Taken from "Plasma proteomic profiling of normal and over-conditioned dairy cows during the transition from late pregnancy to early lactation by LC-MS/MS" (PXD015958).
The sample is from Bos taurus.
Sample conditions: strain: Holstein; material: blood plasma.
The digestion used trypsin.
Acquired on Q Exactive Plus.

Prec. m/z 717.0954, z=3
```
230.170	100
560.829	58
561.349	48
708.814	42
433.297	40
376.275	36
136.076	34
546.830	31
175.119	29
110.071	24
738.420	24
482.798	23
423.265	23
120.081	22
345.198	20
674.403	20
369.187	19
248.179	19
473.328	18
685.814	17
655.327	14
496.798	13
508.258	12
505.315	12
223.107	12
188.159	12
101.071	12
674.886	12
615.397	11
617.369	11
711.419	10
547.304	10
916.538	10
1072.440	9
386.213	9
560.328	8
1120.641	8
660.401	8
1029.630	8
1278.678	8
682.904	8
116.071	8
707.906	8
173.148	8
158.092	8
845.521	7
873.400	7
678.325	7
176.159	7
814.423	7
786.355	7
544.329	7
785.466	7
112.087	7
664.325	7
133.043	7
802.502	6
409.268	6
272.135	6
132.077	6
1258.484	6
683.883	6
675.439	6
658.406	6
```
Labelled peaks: Imm-Q (101.071), Imm-F (120.081), tag ion (230.170), y1 (376.275), b4²⁺ (423.265), y2 (433.297), b5²⁺ (496.798), y3-NH3 (544.329), b6²⁺ (560.829), y3 (561.349), b7²⁺ (617.369), precursor-NH3³⁺ (711.419), b9²⁺ (738.420), y5-NH3 (785.466), y5 (802.502), b4 (845.521), y6 (916.538), y7 (1029.630), b6 (1120.641)
Possible peptides:
1) (+229.16)-K(+229.16)GSNFQLNQLQGK(+229.16) - very high, 99%
Mods: a TMT 6/10/11-plex tag on the N-terminus, a TMT 6/10/11-plex tag on K1 and a TMT 6/10/11-plex tag on K13; Theoretical neutral mass: 2148.2624 Da; Precursor error: +0.9 ppm; Explained intensity: 44%; Backbone bonds with an ion: 9 of 12; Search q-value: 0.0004; Precursor neutral mass: 2148.264 Da